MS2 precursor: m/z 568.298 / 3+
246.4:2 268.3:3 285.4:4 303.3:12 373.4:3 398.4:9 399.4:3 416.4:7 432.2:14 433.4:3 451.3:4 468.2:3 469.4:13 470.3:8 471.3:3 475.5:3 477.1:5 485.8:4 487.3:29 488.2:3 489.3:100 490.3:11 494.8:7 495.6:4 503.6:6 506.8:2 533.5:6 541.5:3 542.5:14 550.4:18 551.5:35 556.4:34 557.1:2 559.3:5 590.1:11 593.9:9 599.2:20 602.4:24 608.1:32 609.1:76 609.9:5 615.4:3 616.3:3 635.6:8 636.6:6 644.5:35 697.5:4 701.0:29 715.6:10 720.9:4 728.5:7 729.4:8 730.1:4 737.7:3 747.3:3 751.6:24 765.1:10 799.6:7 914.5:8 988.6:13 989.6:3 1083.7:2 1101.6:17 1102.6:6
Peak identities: 489.3 (y5) | 609.1 (y12^2) | 551.5 (b11^2) | 644.5 (y13^2) | 556.4 (a6) | 608.1 (b12^2) | 701.0 (y14^2 or b14^2) | 487.3 (b5) | 751.6 (y15^2) | 602.4 (y6) | 599.2 (b12-H2O^2) | 1101.6 (b11) | 432.2 (y4) | 542.5 (b11-H2O^2) | 469.4 (b5-H2O) | 988.6 (b10) | 303.3 (y3 or b3) | 490.3 (y5 13C) | 765.1 (b16^2) | 715.6 (y7) | 398.4 (b4-H2O) | 729.4 (b15^2) | 635.6 (y13-H2O^2) | 416.4 (b4) | 1102.6 (b11 13C) | 475.5 (y9^2) | 488.2 (b5 13C) | 399.4 (b4-H2O 13C) | 433.4 (y4 13C) | 246.4 (y2)
Sequences that fit:
1. NSTLAPLGSM(ox)LIGEGAR - 99%
Mods: oxidation on M10
Chemical formula: C71H123N21O25S
Monoisotopic mass: 1701.8720 Da
Intensity explained: 78%
Backbone bonds with an ion: 10 of 16
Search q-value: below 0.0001
Measured neutral mass: 1701.872 Da
Residues whose order the peaks leave open: N1-S2, T3-L4, P6-G8, S9-M10, E14-G15

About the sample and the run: The study's record names Bathymodiolus thermophilus and Bathymodiolus azoricus. The sample: material: gill tissue. For digestion, trypsin was used. Fragment masses are of low resolution, good to about 0.5 m/z.